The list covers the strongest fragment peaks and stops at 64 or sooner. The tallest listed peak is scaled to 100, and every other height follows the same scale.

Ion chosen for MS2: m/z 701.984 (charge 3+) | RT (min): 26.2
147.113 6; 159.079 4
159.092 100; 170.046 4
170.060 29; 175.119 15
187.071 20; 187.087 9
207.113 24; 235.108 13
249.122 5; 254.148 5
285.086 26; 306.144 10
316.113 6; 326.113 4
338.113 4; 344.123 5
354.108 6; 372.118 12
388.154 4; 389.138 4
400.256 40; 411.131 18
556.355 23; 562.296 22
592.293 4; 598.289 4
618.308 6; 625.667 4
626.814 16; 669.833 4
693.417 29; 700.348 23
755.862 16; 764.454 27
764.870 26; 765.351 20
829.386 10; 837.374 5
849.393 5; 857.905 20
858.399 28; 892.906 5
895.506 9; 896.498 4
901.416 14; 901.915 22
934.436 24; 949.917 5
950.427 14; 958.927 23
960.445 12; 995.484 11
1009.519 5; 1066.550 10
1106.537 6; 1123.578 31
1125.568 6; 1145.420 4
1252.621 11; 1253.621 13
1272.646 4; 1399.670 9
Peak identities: 147.113 (y1 +K); 400.256 (y4 +PGV); 556.355 (y5 +R); 693.417 (y6 +H); 764.454 (y7 +A); 895.506 (y8 +M); 1009.519 (y9 +N); 1066.550 (y10 +G); 1123.578 (y11 +G); 562.296 (y11^2+); 1252.621 (y12 +E); 626.814 (y12^2+); 1399.670 (y13 +F); 700.348 (y13^2+); 764.870 (y14^2+ +E); 829.386 (y15^2+ +E); 857.905 (y16^2+ +G); 901.416 (y17^2+ +S); 958.927 (y18^2+ +N[Deamidated]); 389.138 (b3 +WN[Deamidated]S); 1106.537 (y11-NH3); 618.308 (y12-NH3^2+); 755.862 (y14-H2O^2+); 849.393 (y16-NH3^2+); 892.906 (y17-NH3^2+); 949.917 (y18-H2O^2+); 950.427 (y18-NH3^2+); 285.086 (b2-NH3); 372.118 (b3-NH3); 187.071 (internal-GE); 254.148 (internal-PGV); 316.113 (internal-GEE); 159.092 (Imm-W); 901.915 (y17^2+ iso1); 1253.621 (y12 iso1)
Candidates:
- WN[Deamidated]SGEEFEGGNMAHRPGVK with an M+1 precursor 90%
PTMs: deamidation on N2 | Calculated monoisotopic mass: 2101.9276 Da | Explained intensity: 68% | Backbone bonds with an ion: 16 of 18 | Observed mass: 2102.930 Da (M+1 peak) | Residues the ladder does not order: P16-V18

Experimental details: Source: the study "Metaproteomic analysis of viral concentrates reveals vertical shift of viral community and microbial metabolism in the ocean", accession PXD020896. Experimental condition: organism: marine metagenome; material: seawater viral concentrate; extract: exoproteins 10 kDa to 0.2 µm, TCA/acetone precipitated. Digestion of the proteins employed trypsin. Note that the data were acquired on Q Exactive with HCD fragmentation.